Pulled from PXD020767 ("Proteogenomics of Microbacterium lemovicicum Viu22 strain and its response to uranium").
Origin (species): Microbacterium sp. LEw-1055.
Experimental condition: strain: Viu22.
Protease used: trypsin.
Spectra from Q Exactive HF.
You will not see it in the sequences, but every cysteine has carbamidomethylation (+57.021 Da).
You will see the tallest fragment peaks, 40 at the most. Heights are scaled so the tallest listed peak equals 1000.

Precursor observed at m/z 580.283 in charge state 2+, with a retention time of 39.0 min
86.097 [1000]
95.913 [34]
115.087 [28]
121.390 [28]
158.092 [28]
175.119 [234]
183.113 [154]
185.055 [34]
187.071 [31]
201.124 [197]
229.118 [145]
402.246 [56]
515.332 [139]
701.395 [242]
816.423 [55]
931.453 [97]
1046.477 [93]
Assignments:
175.119 → y1 +R
402.246 → y3 +QV
515.332 → y4 +I
701.395 → y6 +GE
816.423 → y7 +D
931.453 → y8 +D
1046.477 → y9 +D
229.118 → b2 +LD
158.092 → y1-NH3
201.124 → a2
187.071 → internal-GE
86.097 → L/I immonium
First choice: LDDDGEIQVR
How sure: 0.99
Modifications: none | Theoretical neutral mass: 1158.5517 Da | Matched intensity: 89%